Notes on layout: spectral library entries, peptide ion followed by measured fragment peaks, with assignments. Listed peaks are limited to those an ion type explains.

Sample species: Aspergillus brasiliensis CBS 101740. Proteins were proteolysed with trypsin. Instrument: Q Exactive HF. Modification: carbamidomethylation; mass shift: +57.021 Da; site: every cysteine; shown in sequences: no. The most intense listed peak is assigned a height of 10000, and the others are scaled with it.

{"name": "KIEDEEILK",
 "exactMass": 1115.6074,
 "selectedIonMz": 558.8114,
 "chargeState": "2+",
 "peaks": {"988.516": [1854, "y8"],"875.435": [2891, "y7"],"857.419": [1169, "b7"],"829.430": [283, "a7"],"746.390": [495, "y6"],"744.339": [923, "b6"],"727.318": [478, "b6-NH3"],"631.362": [758, "y5"],"550.294": [797, "precursor-NH3²⁺"],"503.159": [710, "int. EDEE"],"487.203": [491, "int. IEDE"],"486.252": [436, "b4"],"374.116": [650, "int. EDE"],"373.278": [451, "y3"],"356.107": [270, "int. EDE-H2O"],"260.196": [1431, "y2"],"242.185": [993, "b2"],"224.175": [248, "b2-H2O"],"214.192": [346, "a2"],"147.113": [3374, "y1"],"130.086": [1571, "y1-NH3"],"129.102": [10000, "y1-H2O"],"102.055": [354, "imm E"],"101.107": [716, "a1"],"86.097": [3430, "imm L/I"],"84.081": [6533, "imm K-NH3"]}}
Match confidence: confident, 99%

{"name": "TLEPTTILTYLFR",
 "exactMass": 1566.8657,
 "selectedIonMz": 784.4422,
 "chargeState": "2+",
 "peaks": {"1353.740": [2079, "y11"],"1224.706": [8042, "y10"],"1127.628": [2048, "y9"],"925.547": [2742, "y7"],"812.463": [5054, "y6"],"699.382": [2993, "y5"],"215.139": [4570, "b2"],"199.106": [1821, "int. PT"],"187.144": [10000, "a2"],"175.119": [1837, "y1"],"136.075": [2081, "imm Y"],"120.080": [1324, "imm F"]}}
Match confidence: confident, 99%

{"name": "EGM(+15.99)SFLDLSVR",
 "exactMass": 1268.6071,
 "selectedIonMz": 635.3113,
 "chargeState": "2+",
 "peaks": {"936.512": [8540, "y8"],"918.507": [1177, "y8-H2O"],"849.480": [4819, "y7"],"702.415": [10000, "y6"],"589.328": [7383, "y5"],"474.304": [6982, "y4"],"403.127": [2169, "b4-H2O"],"361.218": [3506, "y3"],"344.190": [780, "y3-NH3"],"334.107": [1499, "b3"],"316.096": [6631, "b3-H2O"],"274.187": [784, "y2"],"270.109": [1257, "b3-CH4SO"],"235.074": [1118, "int. M(+15.99)S"],"187.071": [1221, "b2"],"175.119": [2649, "y1"],"169.060": [1217, "b2-H2O"],"120.081": [1493, "imm F"]}}
Match confidence: confident, 99%

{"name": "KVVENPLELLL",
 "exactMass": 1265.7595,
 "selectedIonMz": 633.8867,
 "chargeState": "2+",
 "peaks": {"1022.581": [7007, "b9"],"909.500": [10000, "b8"],"780.457": [1752, "b7"],"570.320": [2947, "b5"],"553.295": [2054, "b5-NH3"],"455.252": [1973, "b8²⁺"],"390.733": [1683, "b7²⁺"],"340.186": [1357, "int. PLE"],"334.191": [3650, "b6²⁺"],"245.186": [3376, "y2"],"227.174": [1165, "y2-H2O"],"102.055": [1576, "imm E"]}}
Match confidence: confident, 99%

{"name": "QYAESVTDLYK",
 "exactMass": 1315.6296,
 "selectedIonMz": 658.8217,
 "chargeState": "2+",
 "peaks": {"1025.506": [7446, "y9"],"989.448": [3102, "b9-H2O"],"954.474": [4696, "y8"],"876.375": [3885, "b8-H2O"],"825.435": [5448, "y7"],"738.394": [2189, "y6"],"649.813": [8933, "precursor-H2O²⁺"],"639.333": [5902, "y5"],"538.290": [2384, "y4"],"423.256": [2540, "y3"],"346.139": [3453, "b3-NH3"],"310.175": [5599, "y2"],"275.101": [2415, "b2-NH3"],"274.119": [2368, "b2-H2O"],"264.134": [5812, "a2"],"201.086": [4415, "int. AE"],"147.113": [5528, "y1"],"136.076": [8303, "imm Y"],"129.102": [10000, "y1-H2O"],"102.055": [2943, "imm E"]}}
Match confidence: confident, 99%